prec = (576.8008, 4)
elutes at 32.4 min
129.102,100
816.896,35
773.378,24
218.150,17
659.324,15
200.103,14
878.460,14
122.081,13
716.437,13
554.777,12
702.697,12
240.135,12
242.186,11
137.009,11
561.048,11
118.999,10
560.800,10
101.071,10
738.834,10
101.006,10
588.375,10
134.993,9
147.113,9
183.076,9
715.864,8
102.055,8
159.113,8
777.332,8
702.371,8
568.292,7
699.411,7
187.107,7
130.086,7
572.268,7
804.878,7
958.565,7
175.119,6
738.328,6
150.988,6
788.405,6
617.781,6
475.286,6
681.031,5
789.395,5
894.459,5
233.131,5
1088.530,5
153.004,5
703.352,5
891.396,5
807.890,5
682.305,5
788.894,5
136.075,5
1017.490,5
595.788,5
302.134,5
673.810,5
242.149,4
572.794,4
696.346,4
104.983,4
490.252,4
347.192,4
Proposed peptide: AQKDEEKM(ox)EIQEIQLKEAK [99%]
PTMs: oxidation on M8
Source protein: Tropomyosin alpha-1 chain (TPM1, P09493)
Position in protein: 134-152
Protein's organism: Homo sapiens
Observed mass: 2303.174 Da
Residues the ladder does not order: A1-Q2, K3-E5, E6-Q11
Peaks accounted for:
immonium Q: 101.071
immonium E: 102.055
y1-H2O: 129.102
y1-NH3: 130.086
y1: 147.113
b2-NH3: 183.076
b2: 200.103
y2: 218.150
y3: 347.192
y4: 475.286
parent-CH4SO 4+: 560.800
parent-CH4SO 4+ isotope: 561.048
b5: 572.268
y5: 588.375
b11 2+: 673.810
b17 3+: 696.346
y6-NH3: 699.411
y17 3+: 702.371
y6: 716.437
b12 2+: 738.328
b12 2+ isotope: 738.834
y8: 958.565

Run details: Source species: Homo sapiens. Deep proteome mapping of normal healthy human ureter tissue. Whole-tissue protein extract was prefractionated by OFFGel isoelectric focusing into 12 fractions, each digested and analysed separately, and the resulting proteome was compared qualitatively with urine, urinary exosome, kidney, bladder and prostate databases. Sample details: run type: fraction series; material: ureter tissue; clinical group: healthy; extract: whole tissue protein extract, OFFGel isoelectric focusing prefractionation, tryptic digest; method: Q Exactive, 120 min reversed-phase gradient, DDA; fraction: OFFGel fraction 2. Peptides were generated by digestion with trypsin. Acquired with HCD fragmentation.